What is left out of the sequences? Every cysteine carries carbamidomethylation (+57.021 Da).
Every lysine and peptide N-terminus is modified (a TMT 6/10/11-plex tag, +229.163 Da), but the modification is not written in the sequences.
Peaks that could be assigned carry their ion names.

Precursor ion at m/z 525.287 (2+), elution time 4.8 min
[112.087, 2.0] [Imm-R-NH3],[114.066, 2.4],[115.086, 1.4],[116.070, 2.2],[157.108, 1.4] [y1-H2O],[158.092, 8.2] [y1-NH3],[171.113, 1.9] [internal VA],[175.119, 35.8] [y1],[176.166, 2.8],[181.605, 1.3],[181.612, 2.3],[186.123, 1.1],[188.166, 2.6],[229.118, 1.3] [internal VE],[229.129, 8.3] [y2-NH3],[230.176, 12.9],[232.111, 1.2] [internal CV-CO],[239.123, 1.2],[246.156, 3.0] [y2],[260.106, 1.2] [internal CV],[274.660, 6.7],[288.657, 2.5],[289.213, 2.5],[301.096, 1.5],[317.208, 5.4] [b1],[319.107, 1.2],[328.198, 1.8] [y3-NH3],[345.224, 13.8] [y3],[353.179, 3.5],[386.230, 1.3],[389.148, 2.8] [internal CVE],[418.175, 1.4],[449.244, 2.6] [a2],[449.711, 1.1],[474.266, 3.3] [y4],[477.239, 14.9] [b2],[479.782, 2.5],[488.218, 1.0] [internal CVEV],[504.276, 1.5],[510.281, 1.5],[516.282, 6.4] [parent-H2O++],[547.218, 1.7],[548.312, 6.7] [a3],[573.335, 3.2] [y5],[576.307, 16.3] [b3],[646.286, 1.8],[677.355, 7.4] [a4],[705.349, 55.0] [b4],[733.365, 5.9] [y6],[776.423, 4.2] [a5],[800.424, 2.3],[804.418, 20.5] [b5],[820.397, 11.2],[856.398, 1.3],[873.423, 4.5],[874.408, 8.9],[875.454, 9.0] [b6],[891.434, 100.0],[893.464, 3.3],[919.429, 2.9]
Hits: {"SCVEVAR": "near certain, 99%"}
Modified residues: only the fixed ones
Molecular formula: C40[13C]4H77N12[15N]O14S
Matched intensity: 56%
Cleavages seen: 6 of 6
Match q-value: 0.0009
Source protein: 2-iminobutanoate/2-iminopropanoate deaminase (ridA, P0AF93)
Protein positions: 106-112
Species: Escherichia coli
Measured neutral mass: 1048.559 Da
Stretches of unproven order: none

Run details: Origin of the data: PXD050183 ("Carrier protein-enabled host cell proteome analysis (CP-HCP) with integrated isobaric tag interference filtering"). The material is from Escherichia coli. Protease: trypsin. Spectra were recorded on Orbitrap Fusion using HCD fragmentation.